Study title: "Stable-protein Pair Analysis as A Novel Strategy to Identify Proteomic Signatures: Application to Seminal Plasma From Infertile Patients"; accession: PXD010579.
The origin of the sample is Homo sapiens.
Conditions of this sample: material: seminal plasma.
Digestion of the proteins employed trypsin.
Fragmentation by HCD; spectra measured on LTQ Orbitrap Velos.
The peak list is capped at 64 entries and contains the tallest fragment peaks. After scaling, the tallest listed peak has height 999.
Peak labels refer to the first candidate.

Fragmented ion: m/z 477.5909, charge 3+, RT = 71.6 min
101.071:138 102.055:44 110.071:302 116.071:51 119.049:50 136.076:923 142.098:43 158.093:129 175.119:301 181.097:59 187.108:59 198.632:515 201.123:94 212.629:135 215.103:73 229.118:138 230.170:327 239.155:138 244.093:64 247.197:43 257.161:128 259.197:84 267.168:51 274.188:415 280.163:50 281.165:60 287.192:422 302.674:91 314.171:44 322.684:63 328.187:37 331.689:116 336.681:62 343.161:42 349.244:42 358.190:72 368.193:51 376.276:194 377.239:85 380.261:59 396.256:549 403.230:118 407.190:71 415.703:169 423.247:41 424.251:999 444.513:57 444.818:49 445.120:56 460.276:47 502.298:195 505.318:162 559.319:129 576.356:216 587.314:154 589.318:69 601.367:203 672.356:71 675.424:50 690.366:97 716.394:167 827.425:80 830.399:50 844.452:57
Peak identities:
* 101.071 = imm. Q
* 102.055 = imm. E
* 110.071 = imm. H
* 136.076 = imm. Y
* 158.093 = y1-17
* 175.119 = y1
* 187.108 = internal-N(deam)V-28
* 201.123 = internal-VE-28
* 212.629 = b2^2+
* 215.103 = internal-N(deam)V
* 229.118 = internal-VE
* 230.170 = cleaved tag
* 244.093 = internal-QN(deam)
* 257.161 = y2-17
* 259.197 = a1
* 274.188 = y2
* 287.192 = b1
* 314.171 = internal-N(deam)VV
* 328.187 = internal-VVE
* 343.161 = internal-QN(deam)V
* 358.190 = b4^2+
* 396.256 = a2
* 403.230 = y3
* 407.190 = b5-17^2+
* 415.703 = b5^2+
* 424.251 = b2
* 502.298 = y4
* 559.319 = a3
* 587.314 = b3
* 601.367 = y5
* 716.394 = y6
* 827.425 = y7-17
* 830.399 = b5
* 844.452 = y7
Candidate: (tmt)-GHYQN(deam)VVEVR (prob. 0.99)
Chemical formula: C60[13C]4H100N17[15N]O19
Calculated mass: 1429.7517 Da
Precursor error: -0.6 ppm
Bond coverage: 9 of 9
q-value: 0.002
Protein's organism: Homo sapiens
Order not fixed by the main ion series: none